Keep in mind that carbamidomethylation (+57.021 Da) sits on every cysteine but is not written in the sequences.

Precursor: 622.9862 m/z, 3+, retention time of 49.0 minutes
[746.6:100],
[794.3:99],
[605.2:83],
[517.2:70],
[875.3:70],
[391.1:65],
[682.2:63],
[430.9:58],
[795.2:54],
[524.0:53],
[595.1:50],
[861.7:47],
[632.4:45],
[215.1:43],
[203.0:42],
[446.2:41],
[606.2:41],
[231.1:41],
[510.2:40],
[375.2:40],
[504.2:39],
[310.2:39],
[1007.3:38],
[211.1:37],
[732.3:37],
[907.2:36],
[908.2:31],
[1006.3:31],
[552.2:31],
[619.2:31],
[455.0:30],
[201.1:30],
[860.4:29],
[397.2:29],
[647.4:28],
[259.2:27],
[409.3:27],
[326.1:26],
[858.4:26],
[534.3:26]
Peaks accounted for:
y3 +TVR	375.2
y4 +A	446.2
y5 +A	517.2
y5++	259.2
y6 +D	632.4
y7 +N	746.6
y8 +E	875.3
b2 +TE	231.1
b5 +SYA	552.2
y8-NH3	858.4
b5-H2O	534.3
b6-H2O	647.4
a2	203.0
Candidate: TESYAILTLENDAATVR
Estimated probability: 0.99
Modifications: none
Monoisotopic mass: 1865.9371 Da
Precursor error: -0.2 ppm
Share of listed intensity explained: 33%
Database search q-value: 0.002
Species: Bacillus subtilis

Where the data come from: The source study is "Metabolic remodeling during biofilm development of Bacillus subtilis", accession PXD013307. The sample was prepared from Bacillus subtilis subsp. subtilis NCIB 3610 = ATCC 6051 = DSM 10. Sample conditions: strain: NCIB 3610; material: pellicle biofilm cells; time: 32 h. Cleaved with trypsin. Method used for fragmentation: HCD. Low-resolution MS/MS; allow 0.5 m/z on fragment masses.